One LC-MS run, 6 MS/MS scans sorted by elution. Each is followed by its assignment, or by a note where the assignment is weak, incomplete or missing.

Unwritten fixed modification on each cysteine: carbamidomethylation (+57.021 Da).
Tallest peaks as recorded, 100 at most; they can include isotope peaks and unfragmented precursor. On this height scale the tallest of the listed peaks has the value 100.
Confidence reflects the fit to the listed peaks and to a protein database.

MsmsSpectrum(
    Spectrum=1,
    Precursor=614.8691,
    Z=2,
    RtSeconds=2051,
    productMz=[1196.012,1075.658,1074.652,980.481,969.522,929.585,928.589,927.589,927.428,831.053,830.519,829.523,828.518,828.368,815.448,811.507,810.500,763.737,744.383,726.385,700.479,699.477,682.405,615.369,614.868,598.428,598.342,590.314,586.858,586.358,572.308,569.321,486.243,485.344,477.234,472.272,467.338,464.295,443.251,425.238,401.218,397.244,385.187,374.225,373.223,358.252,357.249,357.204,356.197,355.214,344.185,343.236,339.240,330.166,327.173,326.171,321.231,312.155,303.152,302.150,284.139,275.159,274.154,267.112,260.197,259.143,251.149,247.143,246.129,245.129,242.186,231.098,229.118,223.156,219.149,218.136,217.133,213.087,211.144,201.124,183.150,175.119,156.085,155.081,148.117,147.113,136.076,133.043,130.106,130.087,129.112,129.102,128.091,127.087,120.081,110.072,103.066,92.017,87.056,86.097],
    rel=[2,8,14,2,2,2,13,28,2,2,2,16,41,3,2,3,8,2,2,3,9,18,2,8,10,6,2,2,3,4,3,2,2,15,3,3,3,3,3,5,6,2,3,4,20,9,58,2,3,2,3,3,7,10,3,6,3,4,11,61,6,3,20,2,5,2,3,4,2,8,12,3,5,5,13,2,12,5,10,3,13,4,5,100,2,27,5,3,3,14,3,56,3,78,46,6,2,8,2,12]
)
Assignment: GPFVETLKPIK
Reliability: 99%
Monoisotopic mass: 1227.7227 Da
Residues the ladder does not order: none
Peak identities: {"147.113": "y1", "260.197": "y2", "357.249": "y3", "485.344": "y4", "598.428": "y5", "699.477": "y6", "828.518": "y7", "927.589": "y8", "464.295": "y8++", "1074.652": "y9", "586.358": "y10++", "155.081": "b2", "302.150": "b3", "401.218": "b4", "129.102": "y1-H2O", "130.087": "y1-NH3", "242.186": "y2-H2O", "339.240": "y3-H2O", "284.139": "b3-H2O", "726.385": "b7-H2O", "127.087": "a2", "274.154": "a3", "373.223": "a4", "614.868": "precursor++", "183.150": "int(PI-CO)", "201.124": "int(VE-CO)", "211.144": "int(PI)", "213.087": "int(ET-H2O)", "217.133": "int(PF-CO)", "219.149": "int(FV-CO)", "229.118": "int(VE)", "231.098": "int(ET)", "245.129": "int(PF)", "247.143": "int(FV)", "312.155": "int(VET-H2O)", "330.166": "int(VET)", "343.236": "int(TLK)", "443.251": "int(VETL)", "477.234": "int(FVET)", "86.097": "immonium L/I", "120.081": "immonium F", "128.091": "a2 iso1", "130.106": "y1-H2O iso1", "148.117": "y1 iso1", "156.085": "b2 iso1", "218.136": "int(PF-CO) iso1", "275.159": "a3 iso1", "303.152": "b3 iso1", "358.252": "y3 iso1", "374.225": "a4 iso1", "586.858": "y10++ iso1", "615.369": "precursor++ iso1", "700.479": "y6 iso1", "829.523": "y7 iso1", "830.519": "y7 iso2", "928.589": "y8 iso1", "929.585": "y8 iso2", "1075.658": "y9 iso1"}

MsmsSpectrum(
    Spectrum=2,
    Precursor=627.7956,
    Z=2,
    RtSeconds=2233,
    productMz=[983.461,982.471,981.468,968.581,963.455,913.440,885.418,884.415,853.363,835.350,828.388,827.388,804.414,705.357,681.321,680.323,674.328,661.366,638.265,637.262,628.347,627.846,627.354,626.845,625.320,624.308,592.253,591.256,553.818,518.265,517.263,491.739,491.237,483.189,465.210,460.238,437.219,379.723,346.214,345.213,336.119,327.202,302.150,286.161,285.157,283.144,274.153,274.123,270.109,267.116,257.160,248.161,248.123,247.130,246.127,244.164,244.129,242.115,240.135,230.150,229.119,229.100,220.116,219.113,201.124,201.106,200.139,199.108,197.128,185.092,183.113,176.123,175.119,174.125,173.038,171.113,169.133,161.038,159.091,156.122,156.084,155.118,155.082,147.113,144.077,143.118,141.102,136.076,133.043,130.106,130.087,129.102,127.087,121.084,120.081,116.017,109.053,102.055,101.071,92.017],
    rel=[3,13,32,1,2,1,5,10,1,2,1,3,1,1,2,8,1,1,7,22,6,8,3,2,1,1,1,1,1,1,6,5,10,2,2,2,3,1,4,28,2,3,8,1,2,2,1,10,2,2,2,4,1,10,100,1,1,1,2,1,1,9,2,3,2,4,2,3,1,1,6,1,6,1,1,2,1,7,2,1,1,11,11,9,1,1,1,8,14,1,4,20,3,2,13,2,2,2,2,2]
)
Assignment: CLPGFYGDPTK
Reliability: 99%
Monoisotopic mass: 1253.5751 Da
Residues the ladder does not order: C1-L2
Peak identities: {"147.113": "y1", "248.161": "y2", "345.213": "y3", "460.238": "y4", "517.263": "y5", "680.323": "y6", "827.388": "y7", "884.415": "y8", "981.468": "y9", "491.237": "y9++", "274.123": "b2", "129.102": "y1-H2O", "130.087": "y1-NH3", "230.150": "y2-H2O", "327.202": "y3-H2O", "963.455": "y9-H2O", "133.043": "a1", "246.127": "a2", "127.087": "int(PG-CO)", "155.082": "int(PG)", "171.113": "int(PT-CO)", "199.108": "int(PT)", "270.109": "int(GDP)", "302.150": "int(PGF)", "336.119": "int(YGD)", "465.210": "int(PGFY)", "483.189": "int(FYGD)", "637.262": "int(PGFYGD)", "120.081": "immonium F", "136.076": "immonium Y", "121.084": "immonium F iso1", "130.106": "y1-H2O iso1", "156.084": "int(PG) iso1", "247.130": "a2 iso1", "346.214": "y3 iso1", "491.739": "y9++ iso1", "518.265": "y5 iso1", "638.265": "int(PGFYGD) iso1", "681.321": "y6 iso1", "828.388": "y7 iso1", "885.418": "y8 iso1", "982.471": "y9 iso1"}

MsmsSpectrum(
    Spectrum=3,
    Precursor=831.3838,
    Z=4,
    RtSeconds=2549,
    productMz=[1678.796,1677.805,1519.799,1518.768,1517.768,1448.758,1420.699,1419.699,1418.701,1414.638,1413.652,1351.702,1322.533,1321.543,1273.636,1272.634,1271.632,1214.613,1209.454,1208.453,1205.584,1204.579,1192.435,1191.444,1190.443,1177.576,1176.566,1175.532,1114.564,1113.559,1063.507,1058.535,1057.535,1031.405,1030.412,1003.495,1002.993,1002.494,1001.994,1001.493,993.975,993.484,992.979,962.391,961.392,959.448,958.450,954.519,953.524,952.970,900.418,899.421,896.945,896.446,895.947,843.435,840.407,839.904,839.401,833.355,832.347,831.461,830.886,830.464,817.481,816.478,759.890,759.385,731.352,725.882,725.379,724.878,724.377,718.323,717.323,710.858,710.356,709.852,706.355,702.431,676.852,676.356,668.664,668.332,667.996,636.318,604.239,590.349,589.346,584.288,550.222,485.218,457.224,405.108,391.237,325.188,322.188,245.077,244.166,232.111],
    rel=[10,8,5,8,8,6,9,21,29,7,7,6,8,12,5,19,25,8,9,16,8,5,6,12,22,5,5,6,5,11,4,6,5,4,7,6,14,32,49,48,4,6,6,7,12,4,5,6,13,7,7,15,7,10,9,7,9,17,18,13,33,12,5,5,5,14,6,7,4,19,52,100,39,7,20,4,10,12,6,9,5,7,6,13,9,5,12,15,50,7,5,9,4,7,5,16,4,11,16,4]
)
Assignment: KACEDIDECSLPNICVFGTCHNLPGLFR
Reliability: 99%
Monoisotopic mass: 3321.5039 Da
Residues the ladder does not order: K1-D5, D7-E8, C9-S10, P24-L26, F27-R28
Peak identities: {"322.188": "y2", "589.346": "y5", "702.431": "y6", "816.478": "y7", "953.524": "y8", "1113.559": "y9", "1214.613": "y10", "1271.632": "y11", "636.318": "y11++", "1418.701": "y12", "709.852": "y12++", "1517.768": "y13", "759.385": "y13++", "1677.805": "y14", "839.401": "y14++", "895.947": "y15++", "952.970": "y16++", "1001.493": "y17++", "667.996": "y17+++", "604.239": "b5", "717.323": "b6", "961.392": "b8", "1208.453": "b10", "1321.543": "b11", "992.979": "y17-NH3++", "1190.443": "b10-H2O", "245.077": "int(ED)", "325.188": "int(LPN)", "405.108": "int(CED)", "485.218": "int(PNIC)", "584.288": "int(PNICV)", "731.352": "int(PNICVF)", "590.349": "y5 iso1", "668.332": "y17+++ iso1", "668.664": "y17+++ iso2", "710.356": "y12++ iso1", "710.858": "y12++ iso2", "718.323": "b6 iso1", "759.890": "y13++ iso1", "817.481": "y7 iso1", "839.904": "y14++ iso1", "840.407": "y14++ iso2", "896.446": "y15++ iso1", "896.945": "y15++ iso2", "954.519": "y8 iso1", "962.391": "b8 iso1", "993.484": "y17-NH3++ iso1", "1001.994": "y17++ iso1", "1002.494": "y17++ iso2", "1002.993": "y17++ iso3", "1114.564": "y9 iso1", "1191.444": "b10-H2O iso1", "1209.454": "b10 iso1", "1272.634": "y11 iso1", "1273.636": "y11 iso2", "1419.699": "y12 iso1", "1420.699": "y12 iso2", "1518.768": "y13 iso1", "1678.796": "y14 iso1"}

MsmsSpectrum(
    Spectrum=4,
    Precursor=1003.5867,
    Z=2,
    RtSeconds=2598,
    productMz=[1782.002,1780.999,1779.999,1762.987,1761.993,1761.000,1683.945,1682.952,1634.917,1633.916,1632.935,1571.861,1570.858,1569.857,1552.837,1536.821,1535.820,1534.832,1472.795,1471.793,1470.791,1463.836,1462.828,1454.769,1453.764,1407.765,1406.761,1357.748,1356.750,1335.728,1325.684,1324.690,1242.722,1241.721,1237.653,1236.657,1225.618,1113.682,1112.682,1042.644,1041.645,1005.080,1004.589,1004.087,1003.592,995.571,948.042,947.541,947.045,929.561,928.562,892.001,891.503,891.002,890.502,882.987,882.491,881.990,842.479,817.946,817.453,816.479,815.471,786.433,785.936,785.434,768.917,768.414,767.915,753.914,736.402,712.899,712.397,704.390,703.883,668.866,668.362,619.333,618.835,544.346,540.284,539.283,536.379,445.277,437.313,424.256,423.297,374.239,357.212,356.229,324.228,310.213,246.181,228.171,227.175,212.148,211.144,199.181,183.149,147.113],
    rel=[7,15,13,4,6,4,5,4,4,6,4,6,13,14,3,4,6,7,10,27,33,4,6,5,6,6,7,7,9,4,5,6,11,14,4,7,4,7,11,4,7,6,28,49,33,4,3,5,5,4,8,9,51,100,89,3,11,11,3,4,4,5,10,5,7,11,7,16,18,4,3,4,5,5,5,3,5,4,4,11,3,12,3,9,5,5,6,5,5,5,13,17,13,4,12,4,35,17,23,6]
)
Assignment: LLPLVNDEALIRDVAQVK
Reliability: 99%
Monoisotopic mass: 2005.1572 Da
Residues the ladder does not order: R12-D13
Peak identities: {"147.113": "y1", "246.181": "y2", "374.239": "y3", "445.277": "y4", "544.346": "y5", "815.471": "y7", "928.562": "y8", "1041.645": "y9", "1112.682": "y10", "1241.721": "y11", "1356.750": "y12", "1470.791": "y13", "1569.857": "y14", "785.434": "y14++", "1682.952": "y15", "1779.999": "y16", "890.502": "y16++", "947.045": "y17++", "227.175": "b2", "324.228": "b3", "437.313": "b4", "536.379": "b5", "1462.828": "b13", "1632.935": "b15", "1761.000": "b16", "228.171": "y2-H2O", "356.229": "y3-H2O", "357.212": "y3-NH3", "1453.764": "y13-NH3", "1552.837": "y14-NH3", "1761.993": "y16-H2O", "881.990": "y16-NH3++", "199.181": "a2", "1003.592": "precursor++", "183.149": "int(LP-CO)", "211.144": "int(LP)", "310.213": "int(PLV)", "423.297": "int(LPLV)", "424.256": "int(PLVN)", "539.283": "int(PLVND)", "212.148": "int(LP) iso1", "540.284": "int(PLVND) iso1", "785.936": "y14++ iso1", "786.433": "y14++ iso2", "816.479": "y7 iso1", "882.491": "y16-NH3++ iso1", "882.987": "y16-NH3++ iso2", "891.002": "y16++ iso1", "891.503": "y16++ iso2", "892.001": "y16++ iso3", "929.561": "y8 iso1", "947.541": "y17++ iso1", "948.042": "y17++ iso2", "1004.087": "precursor++ iso1", "1004.589": "precursor++ iso2", "1042.644": "y9 iso1", "1113.682": "y10 iso1", "1242.722": "y11 iso1", "1357.748": "y12 iso1", "1454.769": "y13-NH3 iso1", "1463.836": "b13 iso1", "1471.793": "y13 iso1", "1472.795": "y13 iso2", "1570.858": "y14 iso1", "1571.861": "y14 iso2", "1683.945": "y15 iso1", "1762.987": "y16-H2O iso1", "1780.999": "y16 iso1", "1782.002": "y16 iso2"}

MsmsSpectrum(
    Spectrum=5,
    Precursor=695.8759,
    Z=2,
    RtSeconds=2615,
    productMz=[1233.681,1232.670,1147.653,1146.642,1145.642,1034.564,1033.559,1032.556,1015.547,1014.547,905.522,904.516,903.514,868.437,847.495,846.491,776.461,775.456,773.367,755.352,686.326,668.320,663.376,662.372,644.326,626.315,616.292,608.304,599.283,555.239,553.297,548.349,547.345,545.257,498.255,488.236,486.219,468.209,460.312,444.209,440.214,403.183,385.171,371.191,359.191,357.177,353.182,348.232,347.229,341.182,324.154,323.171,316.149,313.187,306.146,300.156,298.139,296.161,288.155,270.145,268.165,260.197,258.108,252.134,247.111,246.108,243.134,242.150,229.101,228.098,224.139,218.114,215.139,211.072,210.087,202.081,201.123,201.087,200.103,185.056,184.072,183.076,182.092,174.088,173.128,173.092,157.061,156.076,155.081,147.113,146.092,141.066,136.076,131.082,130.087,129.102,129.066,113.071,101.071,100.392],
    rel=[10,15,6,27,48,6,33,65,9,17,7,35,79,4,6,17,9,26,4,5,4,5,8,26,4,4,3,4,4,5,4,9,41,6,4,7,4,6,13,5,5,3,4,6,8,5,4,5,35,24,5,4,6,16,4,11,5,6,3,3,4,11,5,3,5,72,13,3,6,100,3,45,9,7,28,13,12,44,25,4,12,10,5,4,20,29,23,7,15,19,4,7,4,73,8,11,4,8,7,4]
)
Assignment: ASSLTPSPHIQPR
Reliability: 80%
Peak identities: {"1032.556": "y9", "1145.642": "y10", "1232.670": "y11", "246.108": "b3", "359.191": "b4", "644.326": "b7", "1014.547": "y9-H2O", "141.066": "b2-H2O", "228.098": "b3-H2O", "341.182": "b4-H2O", "626.315": "b7-H2O", "131.082": "a2", "218.114": "a3", "270.145": "int(SSL-H2O)", "288.155": "int(SSL)", "101.071": "immonium Q", "229.101": "b3-H2O iso1", "247.111": "b3 iso1", "1015.547": "y9-H2O iso1", "1033.559": "y9 iso1", "1034.564": "y9 iso2", "1146.642": "y10 iso1", "1147.653": "y10 iso2", "1233.681": "y11 iso1"}

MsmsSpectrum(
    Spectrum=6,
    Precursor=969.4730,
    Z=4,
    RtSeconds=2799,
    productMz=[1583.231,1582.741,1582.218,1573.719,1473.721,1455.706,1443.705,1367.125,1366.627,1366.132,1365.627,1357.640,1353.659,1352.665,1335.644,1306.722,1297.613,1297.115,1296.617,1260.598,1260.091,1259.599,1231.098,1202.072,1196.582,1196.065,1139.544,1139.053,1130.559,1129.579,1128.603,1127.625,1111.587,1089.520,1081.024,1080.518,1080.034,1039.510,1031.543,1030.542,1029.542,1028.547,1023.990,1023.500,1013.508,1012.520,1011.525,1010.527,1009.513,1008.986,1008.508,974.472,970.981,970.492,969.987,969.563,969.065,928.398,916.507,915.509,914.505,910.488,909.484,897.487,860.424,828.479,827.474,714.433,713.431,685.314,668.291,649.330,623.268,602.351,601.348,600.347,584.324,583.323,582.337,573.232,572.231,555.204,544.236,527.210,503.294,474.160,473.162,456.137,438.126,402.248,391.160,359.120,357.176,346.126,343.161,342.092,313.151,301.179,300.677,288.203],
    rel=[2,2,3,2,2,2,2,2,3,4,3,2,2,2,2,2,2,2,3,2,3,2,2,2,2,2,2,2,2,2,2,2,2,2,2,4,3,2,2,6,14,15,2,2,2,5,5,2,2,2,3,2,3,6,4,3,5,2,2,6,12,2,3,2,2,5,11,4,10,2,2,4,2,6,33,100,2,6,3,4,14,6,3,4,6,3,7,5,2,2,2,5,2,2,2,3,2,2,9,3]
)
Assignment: DNENVINEFSSELEKHQLYIDETVNSNIPTNLR
Reliability: 99%
Monoisotopic mass: 3873.8657 Da
Residues the ladder does not order: D1-E3, N7-E8, F9-I20, E22-T23, L32-R33
Peak identities: {"288.203": "y2", "402.248": "y3", "503.294": "y4", "600.347": "y5", "300.677": "y5++", "713.431": "y6", "827.474": "y7", "914.505": "y8", "1028.547": "y9", "1127.625": "y10", "359.120": "b3", "473.162": "b4", "572.231": "b5", "685.314": "b6", "928.398": "b8", "1202.072": "b20++", "1259.599": "b21++", "582.337": "y5-H2O", "583.323": "y5-NH3", "897.487": "y8-NH3", "1011.525": "y9-NH3", "1455.706": "y13-NH3", "342.092": "b3-NH3", "456.137": "b4-NH3", "555.204": "b5-NH3", "668.291": "b6-NH3", "1365.627": "b23-H2O++", "544.236": "a5", "313.151": "int(PTN)", "343.161": "int(ENV)", "346.126": "int(DET)", "357.176": "int(INE)", "391.160": "int(NEF)", "301.179": "y5++ iso1", "573.232": "b5 iso1", "584.324": "y5-NH3 iso1", "601.348": "y5 iso1", "602.351": "y5 iso2", "714.433": "y6 iso1", "828.479": "y7 iso1", "915.509": "y8 iso1", "916.507": "y8 iso2", "1012.520": "y9-NH3 iso1", "1029.542": "y9 iso1", "1030.542": "y9 iso2", "1031.543": "y9 iso3", "1260.091": "b21++ iso1", "1260.598": "b21++ iso2", "1366.132": "b23-H2O++ iso1", "1366.627": "b23-H2O++ iso2", "1367.125": "b23-H2O++ iso3"}

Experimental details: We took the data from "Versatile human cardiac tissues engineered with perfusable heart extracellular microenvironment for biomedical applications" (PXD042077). The biological source of the sample is Sus scrofa domesticus. Decellularized porcine heart extracellular matrix (HEM) hydrogel, used as a scaffold for engineered human cardiac tissues, was profiled by bottom-up proteomics. The design tests reproducibility across production batches from one donor (A#1–A#3) and across different donor hearts (A, B, C). The sample: material: decellularized heart extracellular matrix hydrogel. Proteins were subjected to digestion with trypsin. Acquired on Q Exactive HF with HCD.